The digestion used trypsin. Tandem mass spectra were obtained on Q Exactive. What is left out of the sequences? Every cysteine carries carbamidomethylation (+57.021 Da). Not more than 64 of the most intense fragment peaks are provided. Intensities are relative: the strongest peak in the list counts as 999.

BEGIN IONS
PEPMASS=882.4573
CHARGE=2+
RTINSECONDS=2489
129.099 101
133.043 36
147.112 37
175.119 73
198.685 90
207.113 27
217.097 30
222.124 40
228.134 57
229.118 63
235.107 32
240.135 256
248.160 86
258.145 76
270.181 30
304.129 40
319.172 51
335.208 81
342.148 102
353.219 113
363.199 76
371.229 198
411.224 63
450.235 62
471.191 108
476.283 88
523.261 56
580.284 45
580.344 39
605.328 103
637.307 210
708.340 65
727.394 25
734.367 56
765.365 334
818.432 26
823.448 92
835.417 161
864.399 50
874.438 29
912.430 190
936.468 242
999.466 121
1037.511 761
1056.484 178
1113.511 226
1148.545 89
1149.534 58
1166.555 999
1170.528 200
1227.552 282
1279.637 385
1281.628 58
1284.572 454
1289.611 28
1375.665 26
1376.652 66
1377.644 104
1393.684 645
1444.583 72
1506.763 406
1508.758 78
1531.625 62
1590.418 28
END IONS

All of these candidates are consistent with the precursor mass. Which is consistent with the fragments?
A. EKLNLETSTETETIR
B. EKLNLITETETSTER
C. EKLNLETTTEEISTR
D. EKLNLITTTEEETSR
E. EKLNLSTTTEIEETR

Chosen: C (EKLNLETTTEEISTR). Matched b and y ions by option: 11 for A, 7 for B, 15 for C, 8 for D and 7 for E.

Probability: 99%
Ion assignments:
175.119 → y1
228.134 → int. LN
240.135 → b2-H2O
258.145 → b2
353.219 → b3-H2O
363.199 → y3
371.229 → b3
476.283 → y4
580.344 → b5-H2O
605.328 → y5
727.394 → b6
734.367 → y6
835.417 → y7
936.468 → y8
1037.511 → y9
1148.545 → y10-H2O
1149.534 → y10-NH3
1166.555 → y10
1279.637 → y11
1375.665 → y12-H2O
1376.652 → y12-NH3
1377.644 → y12-NH3 isotope
1393.684 → y12
1506.763 → y13
Another precursor seems to contribute: FSSCGGGGGSFGAGGGFGSR, charge 2, m/z 883.37; its peaks: b2 235.107, y3 319.172, y5 523.261, y6 580.284, y7 637.307, y8 708.340, y9 765.365, y10 912.430, y11 999.466, y12 1056.484, y13 1113.511, y14 1170.528, y15 1227.552, y16 1284.572